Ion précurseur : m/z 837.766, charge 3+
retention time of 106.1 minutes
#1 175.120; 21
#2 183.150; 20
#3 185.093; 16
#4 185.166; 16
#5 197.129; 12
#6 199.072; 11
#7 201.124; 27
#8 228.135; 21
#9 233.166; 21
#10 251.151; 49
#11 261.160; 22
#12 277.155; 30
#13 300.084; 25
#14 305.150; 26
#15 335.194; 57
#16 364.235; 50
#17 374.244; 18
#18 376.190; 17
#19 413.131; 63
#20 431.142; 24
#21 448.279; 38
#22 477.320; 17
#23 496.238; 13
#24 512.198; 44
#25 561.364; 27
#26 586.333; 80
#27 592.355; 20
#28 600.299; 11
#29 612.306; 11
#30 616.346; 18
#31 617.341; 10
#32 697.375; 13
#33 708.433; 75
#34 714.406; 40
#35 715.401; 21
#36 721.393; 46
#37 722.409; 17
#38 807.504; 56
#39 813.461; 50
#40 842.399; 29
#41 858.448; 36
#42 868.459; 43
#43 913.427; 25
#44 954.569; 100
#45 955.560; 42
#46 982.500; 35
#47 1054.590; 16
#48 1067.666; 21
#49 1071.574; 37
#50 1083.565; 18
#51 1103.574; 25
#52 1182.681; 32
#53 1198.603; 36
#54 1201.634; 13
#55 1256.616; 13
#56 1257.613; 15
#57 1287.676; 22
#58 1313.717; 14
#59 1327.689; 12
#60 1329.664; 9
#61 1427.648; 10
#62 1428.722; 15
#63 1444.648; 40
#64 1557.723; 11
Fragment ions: 335.194 (y3 +STK) | 448.279 (y4 +L) | 561.364 (y5 +L) | 708.433 (y6 +F) | 807.504 (y7 +V) | 954.569 (y8 +F) | 1182.681 (y10 +DI) | 1313.717 (y11 +M) | 251.151 (b2 +IH) | 364.235 (b3 +L) | 477.320 (b4 +I) | 721.393 (b6 +DE) | 868.459 (b7 +F) | 982.500 (b8 +N) | 1444.648 (b12) | 1557.723 (b13 +I) | 201.124 (internal LS) | 233.166 (internal IF-CO) | 261.160 (internal IF) | 374.244 (internal FLL) | 376.190 (internal DIF)
Leading candidate: IHLIDEFNTDMDIFVFLLSTK
Chance of being right: 0.99
Lower-ranked matches: none in contention
Modifications: none | Elemental formula: C117H179N25O34S | Monoisotopic mass: 2510.2767 Da | Explained intensity: 43% | Protein match: SWI/SNF-related matrix-associated actin-dependent regulator of chromatin subfamily A containing DEAD/H box 1 (Smarcad1, Q04692) | Position in protein: 905-925 | Organism: Mus musculus

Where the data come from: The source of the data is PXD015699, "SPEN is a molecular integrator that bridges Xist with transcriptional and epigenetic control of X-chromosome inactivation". The biological source of the sample is Mus musculus. Digested with trypsin. Measured on Q Exactive HF-X (HCD).